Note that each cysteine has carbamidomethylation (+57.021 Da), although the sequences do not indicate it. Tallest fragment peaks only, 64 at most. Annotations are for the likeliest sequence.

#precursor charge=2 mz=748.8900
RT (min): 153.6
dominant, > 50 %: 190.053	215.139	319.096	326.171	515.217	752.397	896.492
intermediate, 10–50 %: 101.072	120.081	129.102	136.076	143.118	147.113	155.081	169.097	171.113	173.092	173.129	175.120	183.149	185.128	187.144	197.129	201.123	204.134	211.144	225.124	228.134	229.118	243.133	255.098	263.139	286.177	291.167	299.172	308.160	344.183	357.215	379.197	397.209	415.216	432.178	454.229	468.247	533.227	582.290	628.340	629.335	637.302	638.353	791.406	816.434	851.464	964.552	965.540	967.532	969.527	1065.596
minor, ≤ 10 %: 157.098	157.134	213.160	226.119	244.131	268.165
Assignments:
101.072: imm Q
129.102: y1-H2O
136.076: imm Y
147.113: y1
190.053: b1
204.134: y2
255.098: b2-CH4SO
291.167: y3
299.172: int. GLQ
319.096: b2
326.171: int. ELT-H2O
344.183: int. ELT
432.178: b3
454.229: y4
515.217: b4-H2O
533.227: b4
582.290: y5
752.397: y7
851.464: y8
964.552: y9
1065.596: y10
Candidate: [+42.0106]-M[+15.9949]ELTLVGLQYSGK
Est. probability: 99%
Also possible: none close
Chemical formula: C66H109N15O22S
Monoisotopic mass: 1495.7592 Da
Precursor mass error: +4.1 ppm
Intensity explained: 47%
Order taken from the database: G7-L8

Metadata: The sample analysed here came from Homo sapiens. Sample conditions: material: prostate tissue, formalin-fixed paraffin-embedded; method: Super-SILAC spike-in standard, SAX fractionation, Q Exactive; extract: whole cell protein extract, FASP digest. Note that fragmentation was by HCD.